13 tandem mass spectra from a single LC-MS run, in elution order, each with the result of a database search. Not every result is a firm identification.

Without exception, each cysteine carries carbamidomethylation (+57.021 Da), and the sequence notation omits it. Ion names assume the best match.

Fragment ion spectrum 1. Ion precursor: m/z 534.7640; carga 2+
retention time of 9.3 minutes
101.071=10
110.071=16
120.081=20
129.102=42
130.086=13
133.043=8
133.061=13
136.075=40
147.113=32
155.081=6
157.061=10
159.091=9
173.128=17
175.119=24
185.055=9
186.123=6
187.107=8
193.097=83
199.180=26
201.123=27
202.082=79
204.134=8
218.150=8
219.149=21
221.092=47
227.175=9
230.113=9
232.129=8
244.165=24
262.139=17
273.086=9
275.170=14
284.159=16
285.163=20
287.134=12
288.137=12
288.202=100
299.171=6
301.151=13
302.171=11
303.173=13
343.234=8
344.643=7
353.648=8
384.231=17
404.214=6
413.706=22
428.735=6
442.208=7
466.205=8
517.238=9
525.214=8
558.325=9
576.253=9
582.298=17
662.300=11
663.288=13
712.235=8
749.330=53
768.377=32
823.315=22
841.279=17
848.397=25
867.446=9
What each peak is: 147.113 y1 +K; 244.165 y2 +P; 582.298 y5 +NSH; 768.377 y6 +W; 867.446 y7 +V; 202.082 b2 +SN; 301.151 b3 +V; 129.102 y1-H2O; 130.086 y1-NH3; 185.055 b2-NH3; 110.071 imm H; 159.091 imm W
Potential peptides:
1) SNVWNSHPK, probability 0.99

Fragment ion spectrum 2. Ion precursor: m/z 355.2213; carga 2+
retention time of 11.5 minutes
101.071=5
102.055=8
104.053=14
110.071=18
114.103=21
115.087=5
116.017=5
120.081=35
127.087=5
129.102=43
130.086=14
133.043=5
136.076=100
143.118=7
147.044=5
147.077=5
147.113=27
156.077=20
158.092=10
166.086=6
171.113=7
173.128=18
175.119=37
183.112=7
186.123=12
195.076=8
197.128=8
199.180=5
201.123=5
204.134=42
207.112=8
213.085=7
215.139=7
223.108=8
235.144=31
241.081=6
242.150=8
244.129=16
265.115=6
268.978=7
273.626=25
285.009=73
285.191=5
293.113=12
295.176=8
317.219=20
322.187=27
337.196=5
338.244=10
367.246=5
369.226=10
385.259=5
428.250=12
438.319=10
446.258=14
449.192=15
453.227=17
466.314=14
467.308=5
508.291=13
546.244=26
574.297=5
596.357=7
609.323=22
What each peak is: 175.119 y1 +R; 369.226 y3 +PP; 596.357 y6 +GAV; 171.113 b2 +LG; 242.150 b3 +A; 158.092 y1-NH3; 143.118 a2
Potential peptides:
1) LGAVPPR, probability 0.25

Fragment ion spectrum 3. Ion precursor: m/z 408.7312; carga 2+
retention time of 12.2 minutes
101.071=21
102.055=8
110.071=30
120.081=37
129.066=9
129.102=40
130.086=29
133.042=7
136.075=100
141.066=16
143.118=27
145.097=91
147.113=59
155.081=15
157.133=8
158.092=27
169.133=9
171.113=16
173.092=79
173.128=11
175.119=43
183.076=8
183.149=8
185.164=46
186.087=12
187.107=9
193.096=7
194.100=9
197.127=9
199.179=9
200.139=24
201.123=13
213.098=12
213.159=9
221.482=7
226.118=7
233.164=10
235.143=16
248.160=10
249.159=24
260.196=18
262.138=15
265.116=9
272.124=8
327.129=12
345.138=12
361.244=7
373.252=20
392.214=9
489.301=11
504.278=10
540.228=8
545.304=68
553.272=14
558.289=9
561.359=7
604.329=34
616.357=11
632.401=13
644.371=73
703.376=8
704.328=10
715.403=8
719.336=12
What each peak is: 175.119 y1 +R; 373.252 y3 +VV; 545.304 y5 +GD; 644.371 y6 +V; 715.403 y7 +A; 173.092 b2 +TA; 158.092 y1-NH3; 155.081 b2-H2O; 145.097 a2; 272.124 int VGD
Potential peptides:
1) TAVGDVVR, probability 0.99

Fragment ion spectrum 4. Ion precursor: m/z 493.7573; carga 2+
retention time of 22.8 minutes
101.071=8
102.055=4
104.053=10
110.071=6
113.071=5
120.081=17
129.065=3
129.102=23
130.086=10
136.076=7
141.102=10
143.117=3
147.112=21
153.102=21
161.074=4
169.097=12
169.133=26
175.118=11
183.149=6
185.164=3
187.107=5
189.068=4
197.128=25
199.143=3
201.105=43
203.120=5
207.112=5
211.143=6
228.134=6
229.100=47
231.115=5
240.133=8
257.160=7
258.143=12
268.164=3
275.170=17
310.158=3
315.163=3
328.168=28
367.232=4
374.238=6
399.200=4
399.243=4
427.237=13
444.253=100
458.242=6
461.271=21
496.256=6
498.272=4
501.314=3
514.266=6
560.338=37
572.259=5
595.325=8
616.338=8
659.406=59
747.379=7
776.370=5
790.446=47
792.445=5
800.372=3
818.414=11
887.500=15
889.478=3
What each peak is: 175.118 y1 +R; 501.314 y4 +VLN; 616.338 y5 +D; 747.379 y6 +M; 818.414 y7 +A; 458.242 y8++ +P; 169.097 b2 +AP; 240.133 b3 +A; 141.102 a2; 104.053 imm M
Potential peptides:
1) APAMDVLNR, probability 0.85

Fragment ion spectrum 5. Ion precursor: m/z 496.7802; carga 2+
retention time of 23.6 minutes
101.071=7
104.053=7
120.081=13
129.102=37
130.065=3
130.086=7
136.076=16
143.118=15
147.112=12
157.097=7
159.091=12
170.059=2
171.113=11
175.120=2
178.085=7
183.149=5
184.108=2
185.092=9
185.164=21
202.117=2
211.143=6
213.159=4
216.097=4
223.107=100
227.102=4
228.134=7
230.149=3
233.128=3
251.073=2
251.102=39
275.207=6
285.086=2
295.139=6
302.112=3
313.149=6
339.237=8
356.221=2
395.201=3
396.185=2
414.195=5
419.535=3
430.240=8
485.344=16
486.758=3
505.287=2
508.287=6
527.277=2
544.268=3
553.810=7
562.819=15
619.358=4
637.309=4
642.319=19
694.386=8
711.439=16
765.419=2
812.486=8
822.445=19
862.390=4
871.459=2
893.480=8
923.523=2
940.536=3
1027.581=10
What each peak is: 175.120 y1 +R; 395.201 y3 +GY; 508.287 y4 +L; 694.386 y6 +SV; 765.419 y7 +A; 822.445 y8 +G; 893.480 y9 +A; 171.113 b2 +VA; 228.134 b3 +G; 143.118 a2; 136.076 imm Y
Potential peptides:
1) VAGASVLGYR, probability 0.90

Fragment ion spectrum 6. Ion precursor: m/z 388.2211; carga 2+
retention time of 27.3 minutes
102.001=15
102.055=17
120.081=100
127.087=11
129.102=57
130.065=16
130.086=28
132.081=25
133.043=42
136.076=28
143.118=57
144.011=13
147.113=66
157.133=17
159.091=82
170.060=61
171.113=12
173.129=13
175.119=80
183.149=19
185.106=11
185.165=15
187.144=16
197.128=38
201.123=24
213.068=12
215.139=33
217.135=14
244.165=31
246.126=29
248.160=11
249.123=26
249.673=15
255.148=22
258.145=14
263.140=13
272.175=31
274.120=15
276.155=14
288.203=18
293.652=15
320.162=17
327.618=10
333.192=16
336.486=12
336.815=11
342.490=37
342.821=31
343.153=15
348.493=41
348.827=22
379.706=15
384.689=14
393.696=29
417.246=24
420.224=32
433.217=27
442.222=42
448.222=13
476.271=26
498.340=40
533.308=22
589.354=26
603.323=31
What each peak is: none made
Potential peptides: no peptide assigned

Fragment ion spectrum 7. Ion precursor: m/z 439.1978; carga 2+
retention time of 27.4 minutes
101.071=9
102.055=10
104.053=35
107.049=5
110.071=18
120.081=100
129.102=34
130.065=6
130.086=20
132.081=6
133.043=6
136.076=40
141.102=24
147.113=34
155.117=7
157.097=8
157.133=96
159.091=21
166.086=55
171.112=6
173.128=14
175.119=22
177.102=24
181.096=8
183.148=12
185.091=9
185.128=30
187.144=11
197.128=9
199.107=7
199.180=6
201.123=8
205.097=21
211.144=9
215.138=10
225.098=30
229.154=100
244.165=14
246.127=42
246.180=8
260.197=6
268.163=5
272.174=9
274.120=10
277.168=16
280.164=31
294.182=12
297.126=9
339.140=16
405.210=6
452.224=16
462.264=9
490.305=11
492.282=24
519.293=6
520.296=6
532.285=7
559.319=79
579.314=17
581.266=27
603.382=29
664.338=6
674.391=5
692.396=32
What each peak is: 166.086 y1 +F; 297.126 y2 +M; 225.098 b2 +SH; 339.140 b3 +N; 452.224 b4 +L; 581.266 b5 +E; 102.055 imm E; 104.053 imm M; 110.071 imm H; 120.081 imm F
Potential peptides:
1) SHNLEMF, probability 0.55

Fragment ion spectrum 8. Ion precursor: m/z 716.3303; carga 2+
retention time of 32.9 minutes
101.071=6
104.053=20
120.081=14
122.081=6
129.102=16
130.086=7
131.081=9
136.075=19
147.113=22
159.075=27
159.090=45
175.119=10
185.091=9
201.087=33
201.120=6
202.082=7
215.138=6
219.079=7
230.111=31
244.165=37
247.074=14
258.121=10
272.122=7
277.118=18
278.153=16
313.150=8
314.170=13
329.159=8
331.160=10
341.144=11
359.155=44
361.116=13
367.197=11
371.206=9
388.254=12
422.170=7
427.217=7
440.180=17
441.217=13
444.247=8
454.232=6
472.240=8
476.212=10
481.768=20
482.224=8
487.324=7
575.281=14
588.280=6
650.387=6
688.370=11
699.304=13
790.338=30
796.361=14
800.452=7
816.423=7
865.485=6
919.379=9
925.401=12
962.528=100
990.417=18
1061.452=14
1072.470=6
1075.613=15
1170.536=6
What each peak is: 175.119 y1 +R; 790.338 y6; 919.379 y7 +E; 990.417 y8 +A; 1061.452 y9 +A; 371.206 b3 +LAW; 104.053 imm M; 159.090 imm W
Potential peptides:
1) LAWAAEPEMEER, probability 0.80

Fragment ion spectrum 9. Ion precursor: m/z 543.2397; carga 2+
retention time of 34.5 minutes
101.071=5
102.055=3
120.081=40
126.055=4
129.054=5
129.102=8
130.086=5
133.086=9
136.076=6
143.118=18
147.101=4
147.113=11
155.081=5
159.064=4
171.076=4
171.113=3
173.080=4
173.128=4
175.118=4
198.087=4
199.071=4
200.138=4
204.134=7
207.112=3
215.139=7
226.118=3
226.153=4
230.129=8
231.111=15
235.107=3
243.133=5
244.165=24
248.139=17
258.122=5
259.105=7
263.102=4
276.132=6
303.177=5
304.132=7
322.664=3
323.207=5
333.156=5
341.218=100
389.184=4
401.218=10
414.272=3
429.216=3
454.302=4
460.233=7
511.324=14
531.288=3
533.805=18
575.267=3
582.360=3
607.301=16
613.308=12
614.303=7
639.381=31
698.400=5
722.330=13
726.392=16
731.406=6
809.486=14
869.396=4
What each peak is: 304.132 y3 +PGM; 460.233 y4 +R; 607.301 y5 +F; 722.330 y6 +D; 869.396 y7 +F; 199.071 b2-H2O; 102.055 a1; 120.081 imm F
Potential peptides:
1) ESFDFRPGM, probability 0.90

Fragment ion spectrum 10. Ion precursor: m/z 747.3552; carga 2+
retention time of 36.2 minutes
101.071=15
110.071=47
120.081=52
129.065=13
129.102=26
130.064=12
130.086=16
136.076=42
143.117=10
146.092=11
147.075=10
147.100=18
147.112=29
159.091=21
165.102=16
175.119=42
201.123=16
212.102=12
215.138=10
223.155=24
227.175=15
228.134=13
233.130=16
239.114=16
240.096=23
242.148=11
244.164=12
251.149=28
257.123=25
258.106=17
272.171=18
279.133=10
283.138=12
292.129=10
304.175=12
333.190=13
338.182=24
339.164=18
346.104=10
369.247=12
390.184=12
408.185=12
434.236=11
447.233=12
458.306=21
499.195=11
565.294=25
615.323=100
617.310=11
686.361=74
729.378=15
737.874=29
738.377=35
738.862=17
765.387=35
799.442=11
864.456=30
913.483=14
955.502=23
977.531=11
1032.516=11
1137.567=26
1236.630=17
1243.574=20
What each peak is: 147.112 y1 +K; 333.190 y2 +W; 447.233 y3 +N; 615.323 y5 +PA; 686.361 y6 +A; 799.442 y7 +I; 913.483 y8 +N; 129.102 y1-H2O; 130.086 y1-NH3; 258.106 b3-H2O; 147.075 a2; 283.138 int PAN; 159.091 imm W
Potential peptides:
1) SSTSW[+31.9898]NIAPANWK, probability 0.90

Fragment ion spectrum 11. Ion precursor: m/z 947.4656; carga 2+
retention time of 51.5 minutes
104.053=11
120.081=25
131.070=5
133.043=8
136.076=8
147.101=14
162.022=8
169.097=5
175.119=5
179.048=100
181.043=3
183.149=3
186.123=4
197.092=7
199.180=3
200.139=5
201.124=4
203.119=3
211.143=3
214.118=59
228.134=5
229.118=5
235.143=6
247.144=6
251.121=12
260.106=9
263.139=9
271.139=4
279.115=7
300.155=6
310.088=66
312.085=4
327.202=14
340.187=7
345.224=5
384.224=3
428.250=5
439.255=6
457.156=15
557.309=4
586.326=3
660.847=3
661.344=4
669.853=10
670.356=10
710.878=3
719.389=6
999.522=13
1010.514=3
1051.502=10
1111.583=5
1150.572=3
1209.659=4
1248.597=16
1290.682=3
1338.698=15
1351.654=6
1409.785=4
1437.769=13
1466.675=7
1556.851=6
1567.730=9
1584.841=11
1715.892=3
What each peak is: 179.048 y1 +C; 310.088 y2 +M; 457.156 y3 +F; 1051.502 y8; 1150.572 y9 +V; 1351.654 y11 +SN; 1466.675 y12 +D; 1567.730 y13 +T; 214.118 b2 +VN; 327.202 b3 +L; 428.250 b4 +T; 999.522 b9; 1209.659 b11 +PL; 1338.698 b12 +E; 669.853 b12++; 1437.769 b13 +V; 719.389 b13++; 1584.841 b14 +F; 197.092 b2-NH3; 660.847 b12-H2O++; 661.344 b12-NH3++; 710.878 b13-NH3++; 186.123 a2; 1556.851 a14; 183.149 int PL-CO; 200.139 int NL-CO; 201.124 int EV-CO; 211.143 int PL; 228.134 int NL; 229.118 int EV; 247.144 int VF; 251.121 int FM-CO; 279.115 int FM; 340.187 int PLE; 439.255 int PLEV; 586.326 int PLEVF; 104.053 imm M; 120.081 imm F; 133.043 imm C(cam); 670.356 b12++ 13C
Potential peptides:
1) VNLTDSNVRPLEVFMC, probability 0.99

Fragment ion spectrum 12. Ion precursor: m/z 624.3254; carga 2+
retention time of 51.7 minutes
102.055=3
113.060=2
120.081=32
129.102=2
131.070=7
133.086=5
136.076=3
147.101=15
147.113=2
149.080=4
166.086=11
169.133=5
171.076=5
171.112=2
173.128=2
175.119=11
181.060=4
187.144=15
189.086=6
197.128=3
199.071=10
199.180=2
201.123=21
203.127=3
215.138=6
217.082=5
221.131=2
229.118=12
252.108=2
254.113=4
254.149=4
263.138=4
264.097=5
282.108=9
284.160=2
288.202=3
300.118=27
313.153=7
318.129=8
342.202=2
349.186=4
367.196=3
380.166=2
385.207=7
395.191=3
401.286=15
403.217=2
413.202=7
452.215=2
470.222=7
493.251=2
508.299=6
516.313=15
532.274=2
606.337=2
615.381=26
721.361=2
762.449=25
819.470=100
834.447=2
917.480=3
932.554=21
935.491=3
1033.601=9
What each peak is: 166.086 y1 +F; 313.153 y2 +F; 229.118 b2 +DL; 342.202 b3 +I; 721.361 b6 +QNH; 834.447 b7 +L; 935.491 b8 +T; 917.480 b8-H2O; 201.123 a2; 120.081 imm F
Potential peptides:
1) DLIQNHLTFF, probability 0.80

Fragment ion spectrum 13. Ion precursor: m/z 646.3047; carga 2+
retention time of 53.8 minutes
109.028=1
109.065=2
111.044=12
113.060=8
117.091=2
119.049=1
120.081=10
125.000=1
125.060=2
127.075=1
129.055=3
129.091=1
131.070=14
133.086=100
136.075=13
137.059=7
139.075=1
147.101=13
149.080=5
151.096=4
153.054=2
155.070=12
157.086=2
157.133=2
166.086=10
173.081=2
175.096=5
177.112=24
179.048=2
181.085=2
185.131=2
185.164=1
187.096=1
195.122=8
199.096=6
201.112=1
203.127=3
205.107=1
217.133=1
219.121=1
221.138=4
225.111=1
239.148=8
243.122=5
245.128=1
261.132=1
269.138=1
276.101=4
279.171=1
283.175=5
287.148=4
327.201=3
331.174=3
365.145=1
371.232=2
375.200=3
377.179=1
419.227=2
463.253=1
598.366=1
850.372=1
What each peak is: 166.086 y1 +F; 279.171 y2 +I; 185.131 b2 +LA; 850.372 b8; 157.133 a2; 120.081 imm F; 136.075 imm Y
Potential peptides:
1) LAADFMSNYIF, probability 0.55

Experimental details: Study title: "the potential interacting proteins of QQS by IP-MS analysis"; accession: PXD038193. The origin of the sample is Arabidopsis thaliana. Conditions of this sample: material: anthers; time: flower stage 12-15; genotype: QQS overexpression (35S:QQS-GFP); extract: anti-GFP immunoprecipitation. Digestion protease: trypsin. How were the spectra acquired? On LTQ, using HCD.